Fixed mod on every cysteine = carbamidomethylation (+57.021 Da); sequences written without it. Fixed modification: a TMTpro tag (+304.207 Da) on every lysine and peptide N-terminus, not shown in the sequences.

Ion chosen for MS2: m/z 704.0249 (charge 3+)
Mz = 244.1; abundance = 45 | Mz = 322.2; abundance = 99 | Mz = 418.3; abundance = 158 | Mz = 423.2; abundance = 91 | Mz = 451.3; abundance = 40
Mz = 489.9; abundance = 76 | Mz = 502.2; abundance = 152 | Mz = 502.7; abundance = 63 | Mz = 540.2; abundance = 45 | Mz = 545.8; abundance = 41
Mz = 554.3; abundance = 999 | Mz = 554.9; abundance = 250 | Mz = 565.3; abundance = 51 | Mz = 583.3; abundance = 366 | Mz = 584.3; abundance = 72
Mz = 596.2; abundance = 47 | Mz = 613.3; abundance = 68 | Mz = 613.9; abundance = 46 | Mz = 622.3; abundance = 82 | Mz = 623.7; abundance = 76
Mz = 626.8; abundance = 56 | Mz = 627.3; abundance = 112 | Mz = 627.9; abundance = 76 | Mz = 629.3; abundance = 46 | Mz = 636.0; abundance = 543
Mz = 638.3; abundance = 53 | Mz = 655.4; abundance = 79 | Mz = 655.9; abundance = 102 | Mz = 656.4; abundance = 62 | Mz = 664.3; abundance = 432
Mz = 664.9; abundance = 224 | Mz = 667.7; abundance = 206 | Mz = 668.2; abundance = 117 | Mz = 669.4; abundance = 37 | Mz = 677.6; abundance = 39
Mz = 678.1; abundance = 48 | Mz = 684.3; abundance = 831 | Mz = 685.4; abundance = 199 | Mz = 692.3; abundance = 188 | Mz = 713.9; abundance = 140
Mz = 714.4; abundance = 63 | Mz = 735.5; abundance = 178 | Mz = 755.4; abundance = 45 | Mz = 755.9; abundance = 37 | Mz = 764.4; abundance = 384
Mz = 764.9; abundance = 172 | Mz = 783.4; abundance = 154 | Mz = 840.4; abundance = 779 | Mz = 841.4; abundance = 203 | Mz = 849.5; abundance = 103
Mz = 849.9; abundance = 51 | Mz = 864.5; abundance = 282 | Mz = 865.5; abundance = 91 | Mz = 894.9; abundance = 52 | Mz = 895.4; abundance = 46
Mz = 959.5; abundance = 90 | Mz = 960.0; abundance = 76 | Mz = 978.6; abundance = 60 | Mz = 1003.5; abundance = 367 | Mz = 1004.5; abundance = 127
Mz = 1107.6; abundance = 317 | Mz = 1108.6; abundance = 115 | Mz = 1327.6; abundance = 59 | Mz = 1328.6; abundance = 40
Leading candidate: IFGLENEYGVTCTFR
Estimated probability: 0.99
Mods: only the fixed ones; Molecular formula: C89[13C]7H145N21[15N]2O28S; Matched intensity: 75%; Backbone bonds with an ion: 12 of 14; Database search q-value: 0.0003; Protein's organism: Streptomyces formicae
Marked peaks:
322.2	y2
418.3	b1
423.2	y3
502.2	y8++
554.3	b7++
583.3	y4
584.3	y4 isotope
622.3	b3
623.7	y10++
626.8	b8-H2O++
636.0	b8++
655.4	b9-H2O++
664.3	b9++
684.3	y5
685.4	y5 isotope
713.9	b10++
735.5	b4
755.4	b11-H2O++
764.4	b11++
783.4	y6
840.4	y7
841.4	y7 isotope
864.5	b5
865.5	b5 isotope
894.9	b13++
959.5	b14-H2O++
978.6	b6
1003.5	y8
1004.5	y8 isotope
1107.6	b7
1108.6	b7 isotope
1327.6	b9
1328.6	b9 isotope

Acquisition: The sample originates from Streptomyces formicae. Recorded for this sample: material: whole-cell biomass; medium: SFM agar; time: 5 days growth. The digesting enzyme was trypsin. Acquired on Orbitrap Eclipse with CID. Fragment masses are of low resolution, good to about 0.5 m/z.